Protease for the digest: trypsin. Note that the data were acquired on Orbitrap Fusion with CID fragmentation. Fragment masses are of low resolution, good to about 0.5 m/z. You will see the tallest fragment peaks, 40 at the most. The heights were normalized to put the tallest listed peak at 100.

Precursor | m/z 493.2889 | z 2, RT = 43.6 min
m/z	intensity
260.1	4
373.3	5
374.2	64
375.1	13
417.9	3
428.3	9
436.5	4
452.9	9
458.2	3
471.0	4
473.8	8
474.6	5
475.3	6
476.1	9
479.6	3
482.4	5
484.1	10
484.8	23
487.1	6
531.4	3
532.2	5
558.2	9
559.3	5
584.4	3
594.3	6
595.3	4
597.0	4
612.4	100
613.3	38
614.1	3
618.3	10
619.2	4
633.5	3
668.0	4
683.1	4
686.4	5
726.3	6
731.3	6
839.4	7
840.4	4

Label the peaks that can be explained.
y2 +LQ	260.1
y3 +N	374.2
y5 +AI	558.2
y6 +Q	686.4
b4	428.3
b6 +AI	612.4
b7 +N	726.3
b8 +L	839.4
b6-H2O	594.3
prec-H2O²⁺	484.1
y3+i	375.1
b6+i	613.3
b8+i	840.4

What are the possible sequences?
SVLQAINLQ (confidence 0.99)